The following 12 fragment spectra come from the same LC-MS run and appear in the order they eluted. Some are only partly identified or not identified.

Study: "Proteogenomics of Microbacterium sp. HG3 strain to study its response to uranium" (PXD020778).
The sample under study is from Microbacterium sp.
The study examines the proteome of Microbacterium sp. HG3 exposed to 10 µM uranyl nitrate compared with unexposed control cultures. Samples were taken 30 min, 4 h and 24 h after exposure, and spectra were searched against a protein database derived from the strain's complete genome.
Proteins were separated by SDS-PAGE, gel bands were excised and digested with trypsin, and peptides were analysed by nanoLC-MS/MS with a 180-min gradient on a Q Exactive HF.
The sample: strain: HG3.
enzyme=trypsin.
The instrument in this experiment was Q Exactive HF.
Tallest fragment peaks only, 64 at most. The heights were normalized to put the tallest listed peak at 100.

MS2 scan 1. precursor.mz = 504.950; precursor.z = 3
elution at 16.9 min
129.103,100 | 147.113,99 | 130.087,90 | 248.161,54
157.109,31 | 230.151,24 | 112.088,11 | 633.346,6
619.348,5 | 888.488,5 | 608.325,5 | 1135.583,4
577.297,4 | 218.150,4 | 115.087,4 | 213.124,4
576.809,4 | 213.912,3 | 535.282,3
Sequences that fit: {"RPASGRPELMGITK": 0.90}
Ions assigned: y1 at 147.113, y2 at 248.161, y8 at 888.488, b12++ at 633.346, y1-H2O at 129.103, y1-NH3 at 130.087, y2-H2O at 230.151, b6-NH3 at 608.325, immonium R-NH3 at 112.088

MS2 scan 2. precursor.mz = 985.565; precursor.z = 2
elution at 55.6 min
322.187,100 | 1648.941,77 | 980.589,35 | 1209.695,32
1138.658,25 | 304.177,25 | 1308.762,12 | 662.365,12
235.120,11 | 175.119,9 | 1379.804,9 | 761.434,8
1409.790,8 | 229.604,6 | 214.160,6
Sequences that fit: {"ALHPTAAVAGTPTPAAIAAIR": 0.90}
Ions assigned: y1 at 175.119, y10 at 980.589, y12 at 1138.658, y13 at 1209.695, y14 at 1308.762, y15 at 1379.804, y18 at 1648.941, b3 at 322.187, b7 at 662.365, b8 at 761.434, b3-H2O at 304.177, int HP at 235.120

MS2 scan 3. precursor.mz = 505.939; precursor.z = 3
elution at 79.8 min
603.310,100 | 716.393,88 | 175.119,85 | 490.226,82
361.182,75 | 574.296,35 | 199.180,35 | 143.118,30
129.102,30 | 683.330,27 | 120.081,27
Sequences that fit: {"TGTLADAAVLIEGER": 0.90}
Ions assigned: y1 at 175.119, y3 at 361.182, y4 at 490.226, y5 at 603.310, y6 at 716.393, b8-H2O at 683.330

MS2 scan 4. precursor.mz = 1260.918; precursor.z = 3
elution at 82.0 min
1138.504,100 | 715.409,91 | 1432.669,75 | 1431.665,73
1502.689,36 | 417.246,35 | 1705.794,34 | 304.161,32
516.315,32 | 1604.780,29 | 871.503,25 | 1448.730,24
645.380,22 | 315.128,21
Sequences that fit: {"WAGHGVAMAGAEPLVQDAADETTASNDEDGVAQVIER": 0.60}
Ions assigned: y2 at 304.161, y3 at 417.246, y4 at 516.315, y6 at 715.409, y8 at 871.503, y13 at 1431.665, y14 at 1502.689, b12 at 1138.504, int QDA at 315.128, y13 isotope at 1432.669

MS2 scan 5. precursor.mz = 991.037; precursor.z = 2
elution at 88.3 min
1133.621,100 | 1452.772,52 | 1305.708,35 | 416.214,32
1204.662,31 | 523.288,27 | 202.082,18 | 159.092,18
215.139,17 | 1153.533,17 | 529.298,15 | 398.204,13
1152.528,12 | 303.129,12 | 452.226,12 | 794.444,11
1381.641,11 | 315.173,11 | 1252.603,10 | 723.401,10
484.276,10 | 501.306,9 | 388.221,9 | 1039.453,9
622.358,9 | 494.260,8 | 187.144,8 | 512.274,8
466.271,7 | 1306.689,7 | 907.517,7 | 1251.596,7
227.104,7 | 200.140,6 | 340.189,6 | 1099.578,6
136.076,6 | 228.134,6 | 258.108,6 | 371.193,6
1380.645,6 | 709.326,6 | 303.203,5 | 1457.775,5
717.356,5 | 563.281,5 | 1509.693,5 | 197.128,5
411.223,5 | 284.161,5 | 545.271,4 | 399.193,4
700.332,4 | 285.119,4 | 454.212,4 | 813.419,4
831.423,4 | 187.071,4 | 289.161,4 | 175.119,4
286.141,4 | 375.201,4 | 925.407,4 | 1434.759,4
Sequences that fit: {"ITSNIFTAPEIATVGYGVK": 0.99}
Ions assigned: y3 at 303.203, y4 at 466.271, y5 at 523.288, y6 at 622.358, y7 at 723.401, y8 at 794.444, y9 at 907.517, y11 at 1133.621, y12 at 1204.662, y13 at 1305.708, y14 at 1452.772, b2 at 215.139, b4 at 416.214, b5 at 529.298, y14-H2O at 1434.759, b2-H2O at 197.128, b3-H2O at 284.161, b4-H2O at 398.204, b4-NH3 at 399.193, b5-NH3 at 512.274, b8-NH3 at 831.423, a2 at 187.144, a4 at 388.221, a5 at 501.306, int NI-CO at 200.140, int SN at 202.082, int PE at 227.104, int NI at 228.134, int TSN-H2O at 285.119, int TSN at 303.129, int PEI at 340.189, int NIF at 375.201, int APEI at 411.223, immonium Y at 136.076

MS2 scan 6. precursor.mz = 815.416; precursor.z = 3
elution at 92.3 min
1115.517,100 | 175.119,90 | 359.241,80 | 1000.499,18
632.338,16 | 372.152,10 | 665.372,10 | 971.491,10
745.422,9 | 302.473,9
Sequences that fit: {"RAGNIIEMDDLREWLGTDALR": 0.90}
Ions assigned: y1 at 175.119, y3 at 359.241, y6 at 632.338, y7 at 745.422, y11++ at 665.372, b9 at 1000.499, b10 at 1115.517

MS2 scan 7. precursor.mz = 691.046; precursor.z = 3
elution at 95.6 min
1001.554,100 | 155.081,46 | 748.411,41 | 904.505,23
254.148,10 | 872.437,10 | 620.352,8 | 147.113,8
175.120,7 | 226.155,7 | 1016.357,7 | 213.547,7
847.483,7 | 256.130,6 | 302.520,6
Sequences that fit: {"TTALEADGLVVPGVGAFQAVR": 0.90}
Ions assigned: y1 at 175.120, y5 at 620.352, y7 at 748.411, y8 at 847.483, y9 at 904.505, y10 at 1001.554, b9 at 872.437, b3-H2O at 256.130, int PG at 155.081, int VPG at 254.148

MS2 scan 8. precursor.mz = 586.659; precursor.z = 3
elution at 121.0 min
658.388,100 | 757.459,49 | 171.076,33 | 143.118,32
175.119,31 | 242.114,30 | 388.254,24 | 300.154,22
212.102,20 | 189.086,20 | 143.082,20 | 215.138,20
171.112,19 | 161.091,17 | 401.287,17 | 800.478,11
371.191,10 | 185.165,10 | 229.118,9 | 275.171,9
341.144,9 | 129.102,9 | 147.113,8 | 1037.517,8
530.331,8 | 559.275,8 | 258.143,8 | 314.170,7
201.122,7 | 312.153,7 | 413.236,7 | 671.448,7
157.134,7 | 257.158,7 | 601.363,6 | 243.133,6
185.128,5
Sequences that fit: {"STAIDAIDTLVGAEILR": 0.99}
Ions assigned: y1 at 175.119, y3 at 401.287, y4 at 530.331, y5 at 601.363, y6 at 658.388, y7 at 757.459, b2 at 189.086, b6 at 559.275, y4-NH3++ at 257.158, b2-H2O at 171.076, b3-H2O at 242.114, a2 at 161.091, int AI-CO at 157.134, int AI at 185.128, int ID-CO at 201.122, int TL at 215.138, int ID at 229.118, int EI at 243.133, int AID at 300.154, int AEI at 314.170, int AIDA at 371.191, int IDAI at 413.236

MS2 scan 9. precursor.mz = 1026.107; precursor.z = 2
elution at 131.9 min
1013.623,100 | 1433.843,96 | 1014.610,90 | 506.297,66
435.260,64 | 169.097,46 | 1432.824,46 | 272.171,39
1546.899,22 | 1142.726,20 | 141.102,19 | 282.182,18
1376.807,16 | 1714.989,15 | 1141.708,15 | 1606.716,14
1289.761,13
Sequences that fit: {"(pyro)-QLLPALGSFKPTFLLAVPR": 0.85, "(pyro)-QLPLALGSFKPTFLLAVPR": 0.05}
These differ by one swap of neighbours.
Ions assigned (top candidate): y2 at 272.171, y10 at 1141.708, y13 at 1432.824, b4 at 435.260, b5 at 506.297, int PA-CO at 141.102, int PA at 169.097, int LPA at 282.182

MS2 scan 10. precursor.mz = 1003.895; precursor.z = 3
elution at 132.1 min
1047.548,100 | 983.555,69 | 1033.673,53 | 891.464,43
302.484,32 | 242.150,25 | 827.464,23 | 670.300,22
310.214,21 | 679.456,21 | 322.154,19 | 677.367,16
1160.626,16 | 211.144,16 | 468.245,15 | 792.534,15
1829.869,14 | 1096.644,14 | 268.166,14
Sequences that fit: {"LGAKPLVIQLPIGAESDFIGVVDLIEM(ox)R": 0.90}
Ions assigned: y2 at 322.154, y5 at 677.367, y7 at 891.464, y9 at 1047.548, y10 at 1160.626, b3 at 242.150, b7 at 679.456, b8 at 792.534, b10 at 1033.673, y7-CH4SO at 827.464, y9-CH4SO at 983.555, int PL at 211.144, int PIG at 268.166, int PLV at 310.214, int PIGAE at 468.245

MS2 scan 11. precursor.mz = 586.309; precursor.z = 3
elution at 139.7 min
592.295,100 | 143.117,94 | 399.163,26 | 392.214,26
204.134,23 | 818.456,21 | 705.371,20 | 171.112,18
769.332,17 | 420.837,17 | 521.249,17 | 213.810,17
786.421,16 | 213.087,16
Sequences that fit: {"GLPDWIEQLIAESTGK": 0.90}
Ions assigned: y2 at 204.134, y4 at 392.214, y5 at 521.249, y6 at 592.295, y7 at 705.371, y8 at 818.456, b2 at 171.112, a2 at 143.117, int PD at 213.087, int PDW at 399.163

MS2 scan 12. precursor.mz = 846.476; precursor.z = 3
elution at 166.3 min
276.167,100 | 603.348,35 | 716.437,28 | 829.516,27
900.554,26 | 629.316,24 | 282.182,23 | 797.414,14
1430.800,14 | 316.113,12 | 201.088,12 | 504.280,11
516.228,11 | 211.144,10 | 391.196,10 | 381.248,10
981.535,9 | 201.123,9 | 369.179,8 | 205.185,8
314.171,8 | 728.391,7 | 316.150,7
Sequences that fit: {"SLDAELVPLAVAETDLAILVIDTR": 0.99}
Ions assigned: y2 at 276.167, y3 at 391.196, y4 at 504.280, y5 at 603.348, y6 at 716.437, y7 at 829.516, y8 at 900.554, b2 at 201.123, b3 at 316.150, b5 at 516.228, b6 at 629.316, b7 at 728.391, b4-H2O at 369.179, int AE at 201.088, int PL at 211.144, int PLA at 282.182, int AEL at 314.171, int DAE at 316.113, int VPLA at 381.248